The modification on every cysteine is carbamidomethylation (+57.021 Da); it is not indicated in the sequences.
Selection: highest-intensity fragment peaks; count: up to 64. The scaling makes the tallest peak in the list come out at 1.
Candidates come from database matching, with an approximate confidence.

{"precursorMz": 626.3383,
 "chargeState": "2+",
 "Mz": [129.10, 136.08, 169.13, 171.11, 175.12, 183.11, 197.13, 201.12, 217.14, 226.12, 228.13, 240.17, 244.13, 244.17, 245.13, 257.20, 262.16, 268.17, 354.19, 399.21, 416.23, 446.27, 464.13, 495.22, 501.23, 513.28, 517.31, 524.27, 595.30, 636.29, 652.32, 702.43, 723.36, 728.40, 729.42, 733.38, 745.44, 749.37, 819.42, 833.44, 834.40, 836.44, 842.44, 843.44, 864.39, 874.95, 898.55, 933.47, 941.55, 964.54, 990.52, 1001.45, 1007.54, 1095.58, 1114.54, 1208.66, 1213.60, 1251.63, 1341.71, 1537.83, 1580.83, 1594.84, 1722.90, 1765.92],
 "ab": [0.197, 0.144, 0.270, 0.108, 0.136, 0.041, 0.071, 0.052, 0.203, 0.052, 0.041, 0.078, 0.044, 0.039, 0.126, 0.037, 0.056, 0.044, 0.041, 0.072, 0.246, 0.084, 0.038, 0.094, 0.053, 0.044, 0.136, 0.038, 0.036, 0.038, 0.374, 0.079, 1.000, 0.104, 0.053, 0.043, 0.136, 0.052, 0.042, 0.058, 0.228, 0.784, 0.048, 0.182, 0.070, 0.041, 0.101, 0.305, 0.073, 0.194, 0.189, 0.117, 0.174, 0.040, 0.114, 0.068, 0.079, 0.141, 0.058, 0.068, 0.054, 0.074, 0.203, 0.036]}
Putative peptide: LMK[Carbamyl]IAGAYWR, 90%
Formula: C58H90N16O13S; Monoisotopic mass: 1250.6594 Da; Precursor mass error: +2.1 ppm; Explained intensity: 44%; Backbone bonds with an ion: 7 of 9; Stretches of unproven order: L1-M2, Y8-W9
Annotation: immonium Y = 136.08, y1 = 175.12, a2 = 217.14, b2 = 245.13, b3-NH3 = 399.21, b3 = 416.23, y3 = 524.27, y4 = 595.30, y5 = 652.32, y6 = 723.36, y7-NH3 = 819.42, y7 = 836.44, y8-NH3 = 990.52, y8 = 1007.54

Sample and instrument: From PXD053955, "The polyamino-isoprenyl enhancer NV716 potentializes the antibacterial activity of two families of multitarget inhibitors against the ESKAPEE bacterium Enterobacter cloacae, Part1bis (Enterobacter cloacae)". The sample analysed here came from Enterobacter cloacae. Sample conditions: strain: ATCC 23355; material: cell lysate; extract: streptavidin enrichment of click-labelled proteins. Digestion was done with trypsin. Note that the instrument was Q Exactive Plus. Processing: isotope clusters collapsed and converted to charge 1; other peaks left as measured.